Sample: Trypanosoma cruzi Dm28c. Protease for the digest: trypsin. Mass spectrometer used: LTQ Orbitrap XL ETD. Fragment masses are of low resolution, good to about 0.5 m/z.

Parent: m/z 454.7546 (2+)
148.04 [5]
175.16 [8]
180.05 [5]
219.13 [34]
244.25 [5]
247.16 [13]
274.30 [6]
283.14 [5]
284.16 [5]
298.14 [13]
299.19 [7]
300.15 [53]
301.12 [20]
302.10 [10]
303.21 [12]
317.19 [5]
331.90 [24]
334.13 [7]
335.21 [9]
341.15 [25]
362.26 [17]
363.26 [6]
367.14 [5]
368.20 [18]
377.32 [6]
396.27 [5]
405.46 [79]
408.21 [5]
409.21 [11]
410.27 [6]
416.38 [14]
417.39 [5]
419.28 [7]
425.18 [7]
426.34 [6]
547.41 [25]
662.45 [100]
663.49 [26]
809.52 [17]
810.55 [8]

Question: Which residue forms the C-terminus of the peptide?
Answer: It is arginine (R).

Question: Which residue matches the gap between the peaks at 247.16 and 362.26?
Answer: Spacing 115.10 -> aspartate (D), residue mass 115.03.

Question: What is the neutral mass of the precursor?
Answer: The value is 907.495 Da, the product of (m/z − 1.00728) and 2.

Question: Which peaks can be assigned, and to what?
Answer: y1 175.16; a2 219.13; b2 247.16; y4 2+ 274.30; y2 303.21; y5 2+ 331.90; b3 362.26; b3 isotope 363.26; y6 2+ 405.46; y3 416.38; y3 isotope 417.39; y4 547.41; y5 662.45; y5 isotope 663.49; y6 809.52; y6 isotope 810.55

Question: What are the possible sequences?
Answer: VFDMIKR
Conf.: confident